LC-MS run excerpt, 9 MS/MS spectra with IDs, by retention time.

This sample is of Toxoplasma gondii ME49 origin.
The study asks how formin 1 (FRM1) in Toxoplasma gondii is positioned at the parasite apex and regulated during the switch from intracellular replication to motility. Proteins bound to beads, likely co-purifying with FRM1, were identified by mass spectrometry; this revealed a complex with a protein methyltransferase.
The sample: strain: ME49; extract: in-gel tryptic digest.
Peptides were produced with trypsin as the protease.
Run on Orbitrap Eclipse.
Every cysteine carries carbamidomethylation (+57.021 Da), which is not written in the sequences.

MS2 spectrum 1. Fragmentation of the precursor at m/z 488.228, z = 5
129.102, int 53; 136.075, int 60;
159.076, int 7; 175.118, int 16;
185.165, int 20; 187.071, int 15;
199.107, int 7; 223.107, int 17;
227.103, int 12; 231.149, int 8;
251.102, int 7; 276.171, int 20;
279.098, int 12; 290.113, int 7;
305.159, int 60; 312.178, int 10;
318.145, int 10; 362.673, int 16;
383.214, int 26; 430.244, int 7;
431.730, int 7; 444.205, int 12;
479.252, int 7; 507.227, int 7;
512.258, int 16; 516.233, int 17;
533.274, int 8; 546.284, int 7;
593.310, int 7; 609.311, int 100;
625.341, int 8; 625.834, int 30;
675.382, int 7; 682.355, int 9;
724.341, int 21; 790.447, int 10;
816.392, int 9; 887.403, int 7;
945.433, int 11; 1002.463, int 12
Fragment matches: [(136.075, "imm Y"), (159.076, "int. EG-CO"), (175.118, "y1+"), (187.071, "int. EG"), (199.107, "int. PE-CO"), (223.107, "int. YS-CO"), (227.103, "int. PE"), (251.102, "int. YS"), (276.171, "b2+"), (279.098, "int. YD"), (305.159, "y5++"), (312.178, "y2+"), (318.145, "int. PGY"), (362.673, "y6++"), (383.214, "y3+"), (430.244, "b4+"), (444.205, "y7++"), (507.227, "y9-H2O++"), (512.258, "y4+"), (516.233, "y9++"), (533.274, "int. PGYSK"), (546.284, "b10++"), (593.310, "b5+"), (609.311, "y5+"), (724.341, "y6+"), (887.403, "y7+")]
Possible peptides: {"KFPGYSKPEGEGEGSYDPEAHR": "very high, 99%"}
Chemical formula: C107H153N29O37; From protein: Ribosomal protein RPL5 (RPL5, A0A125YYH8)

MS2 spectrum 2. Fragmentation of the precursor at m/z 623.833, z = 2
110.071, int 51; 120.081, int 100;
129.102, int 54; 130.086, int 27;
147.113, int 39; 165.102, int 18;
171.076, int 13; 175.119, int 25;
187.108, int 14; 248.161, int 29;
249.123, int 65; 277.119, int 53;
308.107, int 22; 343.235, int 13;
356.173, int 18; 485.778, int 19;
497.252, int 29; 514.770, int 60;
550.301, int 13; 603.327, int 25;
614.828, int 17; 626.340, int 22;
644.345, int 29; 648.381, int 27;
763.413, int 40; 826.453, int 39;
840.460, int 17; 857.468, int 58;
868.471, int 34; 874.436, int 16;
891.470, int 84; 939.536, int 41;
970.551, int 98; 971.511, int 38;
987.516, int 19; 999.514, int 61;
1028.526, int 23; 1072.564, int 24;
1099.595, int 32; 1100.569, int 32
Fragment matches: [(120.081, "imm F"), (129.102, "y1-H2O+"), (130.086, "y1-NH3+"), (147.113, "y1+"), (248.161, "y2+"), (249.123, "a2+"), (277.119, "b2+"), (485.778, "y9++"), (550.301, "y10++"), (603.327, "b5+"), (614.828, "parent-H2O++"), (626.340, "y6-H2O+"), (644.345, "y6+"), (857.468, "y8+"), (868.471, "b8+"), (970.551, "y9+"), (971.511, "a9+"), (999.514, "b9+"), (1099.595, "y10+")]
Possible peptides: {"FELGRPPAMTK": "very high, 99%"}
Chemical formula: C56H91N15O15S; From protein: 40S ribosomal protein S8 (RPS8, A0A125YN52)

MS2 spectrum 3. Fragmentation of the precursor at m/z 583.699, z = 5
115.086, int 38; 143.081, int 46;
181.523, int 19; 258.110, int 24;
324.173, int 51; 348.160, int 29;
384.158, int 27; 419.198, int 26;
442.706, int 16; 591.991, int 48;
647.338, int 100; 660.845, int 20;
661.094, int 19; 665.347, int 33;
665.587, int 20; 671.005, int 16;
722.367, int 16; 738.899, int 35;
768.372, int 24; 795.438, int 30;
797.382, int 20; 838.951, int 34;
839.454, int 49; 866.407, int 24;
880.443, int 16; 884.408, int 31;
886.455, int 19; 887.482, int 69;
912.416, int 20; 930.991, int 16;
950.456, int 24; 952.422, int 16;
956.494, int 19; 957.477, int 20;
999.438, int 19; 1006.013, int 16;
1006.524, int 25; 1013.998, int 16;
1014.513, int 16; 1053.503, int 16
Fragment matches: [(115.086, "a2+"), (143.081, "b2+"), (258.110, "b3+"), (324.173, "y7++"), (591.991, "y17+++"), (647.338, "y7+"), (738.899, "y14++"), (795.438, "y15++"), (838.951, "y16++"), (839.454, "y16++ isotope"), (886.455, "y25+++"), (887.482, "y17++"), (930.991, "y18++")]
Possible peptides: {"AADPTRPSEESPSLSFRPDKVPASSASK": "high, 90%"}
Chemical formula: C124H200N36O45; From protein: C-5 cytosine-specific DNA methylase superfamily protein (TGME49_243610, S8GF75)

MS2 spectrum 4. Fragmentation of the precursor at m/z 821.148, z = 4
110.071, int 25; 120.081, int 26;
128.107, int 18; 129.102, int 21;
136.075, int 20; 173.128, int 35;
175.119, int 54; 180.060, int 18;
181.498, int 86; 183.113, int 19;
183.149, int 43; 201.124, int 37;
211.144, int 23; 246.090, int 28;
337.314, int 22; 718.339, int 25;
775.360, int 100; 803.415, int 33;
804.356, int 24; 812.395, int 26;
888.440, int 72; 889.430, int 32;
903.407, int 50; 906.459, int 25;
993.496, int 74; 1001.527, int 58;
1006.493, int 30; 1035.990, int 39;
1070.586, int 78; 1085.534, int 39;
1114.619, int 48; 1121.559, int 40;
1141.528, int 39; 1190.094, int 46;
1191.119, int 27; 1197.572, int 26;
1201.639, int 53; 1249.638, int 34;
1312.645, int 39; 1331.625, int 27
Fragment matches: [(110.071, "imm H"), (173.128, "a2+"), (175.119, "y1+"), (183.113, "b2-H2O+"), (183.149, "int. PI-CO"), (201.124, "b2+"), (211.144, "int. PI"), (718.339, "y6+"), (775.360, "y7+"), (888.440, "y8+"), (903.407, "b8+"), (1001.527, "y9+"), (1114.619, "y10+"), (1190.094, "y21++"), (1197.572, "b21++"), (1201.639, "y11+")]
Possible peptides: {"VTSLM[+15.9949]HAM[+15.9949]PIVTNEEEEHSLLLGGEVEER": "high, 90%"}
Chemical formula: C138H225N37O51S2; From protein: Cleft lip and palate transmembrane protein 1 (Clptm1) protein (TGME49_205240, S8GDU1)

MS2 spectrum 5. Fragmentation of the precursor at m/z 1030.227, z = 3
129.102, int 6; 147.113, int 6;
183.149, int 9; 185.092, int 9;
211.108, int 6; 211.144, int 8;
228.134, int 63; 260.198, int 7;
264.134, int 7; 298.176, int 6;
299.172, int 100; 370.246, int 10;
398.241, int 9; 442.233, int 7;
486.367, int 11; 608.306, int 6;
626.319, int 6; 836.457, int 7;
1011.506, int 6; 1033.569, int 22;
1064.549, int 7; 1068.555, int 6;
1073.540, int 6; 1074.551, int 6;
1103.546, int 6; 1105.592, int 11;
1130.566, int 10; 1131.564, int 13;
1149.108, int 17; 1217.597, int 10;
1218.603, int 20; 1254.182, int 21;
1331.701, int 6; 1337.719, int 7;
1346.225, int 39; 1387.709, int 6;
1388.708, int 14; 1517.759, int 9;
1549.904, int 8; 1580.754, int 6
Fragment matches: [(129.102, "y1-H2O+"), (147.113, "y1+"), (183.149, "int. PL-CO"), (185.092, "int. PS"), (211.108, "b2-NH3+"), (211.144, "int. PL"), (228.134, "b2+"), (260.198, "y2+"), (298.176, "int. SPL"), (299.172, "b3+"), (370.246, "a4+"), (398.241, "b4+"), (442.233, "int. PLSGS"), (486.367, "y4+"), (1033.569, "y21++"), (1105.592, "y23++"), (1149.108, "y24++"), (1254.182, "y26++"), (1337.719, "y28-NH3++"), (1346.225, "y28++"), (1549.904, "y15+")]
Possible peptides: {"VQAVPSPLSGSPSSASSPAAQRPASAVDLLIK": "high, 90%"}
Chemical formula: C134H226N38O45; From protein: Uncharacterized protein (TGME49_213300, S8GH61)
Probably co-isolated: EDGPGSEGLSGPGFYLYTGR, charge 2, m/z 1029.97; its peaks: y9+ 1073.540, y10+ 1130.566, y11+ 1217.597, y13+ 1387.709

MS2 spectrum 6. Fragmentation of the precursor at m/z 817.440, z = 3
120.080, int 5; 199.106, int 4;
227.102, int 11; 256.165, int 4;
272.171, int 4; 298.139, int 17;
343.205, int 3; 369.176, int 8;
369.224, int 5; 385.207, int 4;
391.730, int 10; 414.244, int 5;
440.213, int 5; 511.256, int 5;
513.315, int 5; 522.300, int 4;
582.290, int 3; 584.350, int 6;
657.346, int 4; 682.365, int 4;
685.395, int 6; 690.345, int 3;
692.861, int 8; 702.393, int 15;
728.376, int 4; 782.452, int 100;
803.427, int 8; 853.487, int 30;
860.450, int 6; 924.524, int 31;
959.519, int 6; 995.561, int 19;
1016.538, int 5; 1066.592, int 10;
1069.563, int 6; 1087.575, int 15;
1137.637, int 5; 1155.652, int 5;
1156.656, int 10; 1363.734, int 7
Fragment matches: [(120.080, "imm F"), (199.106, "int. PT"), (227.102, "int. PE"), (256.165, "b3+"), (272.171, "y2+"), (298.139, "int. APE"), (343.205, "y3+"), (369.176, "int. APEA"), (385.207, "b4+"), (391.730, "y8++"), (414.244, "y4+"), (440.213, "int. PEAAA"), (513.315, "y5+"), (584.350, "y6+"), (682.365, "y15++"), (685.395, "y7+"), (690.345, "b7+"), (782.452, "y8+"), (803.427, "b8+"), (853.487, "y9+"), (860.450, "b9+"), (924.524, "y10+"), (959.519, "b10+"), (995.561, "y11+"), (1016.538, "b11+"), (1066.592, "y12+"), (1069.563, "b12-H2O+"), (1087.575, "b12+"), (1137.637, "y13+"), (1363.734, "y15+")]
Possible peptides: {"AALEFTGLGVGAPEAAAAAPTAVAAPR": "very high, 99%"}
Chemical formula: C109H176N30O34; From protein: Phospholipase, patatin family protein (TGME49_212130, S8EWW8)

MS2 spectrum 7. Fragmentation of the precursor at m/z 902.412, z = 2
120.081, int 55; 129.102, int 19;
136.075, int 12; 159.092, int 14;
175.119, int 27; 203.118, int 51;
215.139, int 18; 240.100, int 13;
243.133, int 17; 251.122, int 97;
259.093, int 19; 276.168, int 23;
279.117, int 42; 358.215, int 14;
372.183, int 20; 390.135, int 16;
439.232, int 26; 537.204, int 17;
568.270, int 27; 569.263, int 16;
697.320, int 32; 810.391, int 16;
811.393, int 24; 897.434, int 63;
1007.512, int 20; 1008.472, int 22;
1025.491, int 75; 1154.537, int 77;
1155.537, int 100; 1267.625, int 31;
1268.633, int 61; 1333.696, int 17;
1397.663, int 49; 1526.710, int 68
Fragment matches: [(120.081, "imm F"), (136.075, "imm Y"), (175.119, "y1+"), (215.139, "int. EL-CO"), (243.133, "int. EL"), (251.122, "a2+"), (259.093, "int. EE"), (276.168, "y2+"), (279.117, "b2+"), (390.135, "int. MEE"), (439.232, "y3+"), (537.204, "b4+"), (568.270, "y4+"), (569.263, "y9-NH3++"), (697.320, "y5+"), (810.391, "y6+"), (897.434, "y7+"), (1008.472, "y8-NH3+"), (1025.491, "y8+"), (1154.537, "y9+"), (1155.537, "y9+ isotope"), (1267.625, "y10+")]
Possible peptides: {"FMEELEQSLEEYTR": "very high, 99%"}
Chemical formula: C78H118N18O29S; From protein: Arginyl-tRNA synthetase (TGME49_270690, S8GIW4)

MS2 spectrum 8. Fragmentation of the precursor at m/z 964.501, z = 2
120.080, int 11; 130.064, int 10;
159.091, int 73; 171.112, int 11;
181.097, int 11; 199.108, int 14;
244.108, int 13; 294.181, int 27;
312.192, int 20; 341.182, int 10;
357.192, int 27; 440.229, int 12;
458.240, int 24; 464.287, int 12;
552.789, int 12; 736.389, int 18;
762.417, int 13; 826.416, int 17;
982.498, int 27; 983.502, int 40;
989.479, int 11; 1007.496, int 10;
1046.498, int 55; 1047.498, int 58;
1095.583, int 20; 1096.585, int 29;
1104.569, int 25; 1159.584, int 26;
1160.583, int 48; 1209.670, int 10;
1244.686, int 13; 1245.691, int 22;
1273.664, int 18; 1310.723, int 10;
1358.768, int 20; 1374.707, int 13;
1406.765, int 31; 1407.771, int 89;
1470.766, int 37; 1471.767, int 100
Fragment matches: [(120.080, "imm F"), (159.091, "imm W"), (171.112, "b2+"), (294.181, "y2+"), (312.192, "int. PTL"), (357.192, "b3+"), (440.229, "b4-H2O+"), (458.240, "b4+"), (464.287, "y4+"), (762.417, "y7-CH4SO+"), (826.416, "y7+"), (982.498, "y9-CH4SO+"), (989.479, "y8+"), (1046.498, "y9+"), (1047.498, "y9+ isotope"), (1095.583, "y10-CH4SO+"), (1159.584, "y10+"), (1406.765, "y13-CH4SO+"), (1470.766, "y13+")]
Possible peptides: {"LGWTPTLLGYSM[+15.9949]QGLFK": "very high, 99%"}
Chemical formula: C91H138N20O24S; From protein: Phosphate carrier, putative (TGME49_278990, A0A125YTR3)

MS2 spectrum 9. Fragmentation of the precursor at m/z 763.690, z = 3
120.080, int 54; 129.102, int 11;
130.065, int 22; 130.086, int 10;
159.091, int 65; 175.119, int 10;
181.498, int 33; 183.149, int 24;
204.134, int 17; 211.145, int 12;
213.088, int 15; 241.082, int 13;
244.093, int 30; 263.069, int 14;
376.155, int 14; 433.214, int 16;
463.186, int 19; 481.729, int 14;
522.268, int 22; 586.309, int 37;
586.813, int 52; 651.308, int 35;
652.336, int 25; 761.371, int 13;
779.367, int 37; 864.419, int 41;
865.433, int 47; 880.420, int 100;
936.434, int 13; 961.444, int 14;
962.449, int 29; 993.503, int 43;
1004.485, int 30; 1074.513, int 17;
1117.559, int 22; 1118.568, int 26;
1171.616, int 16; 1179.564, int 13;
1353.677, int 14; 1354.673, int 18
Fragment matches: [(120.080, "imm F"), (129.102, "y1-H2O+"), (130.086, "y1-NH3+"), (159.091, "imm W"), (204.134, "y2+"), (244.093, "b3-H2O+"), (263.069, "int. M[+15.9949]D"), (376.155, "int. IM[+15.9949]D"), (463.186, "int. SIM[+15.9949]D"), (522.268, "y5+"), (651.308, "y6+"), (779.367, "y7+"), (880.420, "y8+"), (936.434, "b9+"), (993.503, "y9+"), (1179.564, "y10+")]
Possible peptides: {"SSSVSIM[+15.9949]DLSSWLTQENGFGK": "high, 90%"}
Chemical formula: C98H153N25O36S; From protein: Uncharacterized protein (TGME49_309600, A0A125YR84)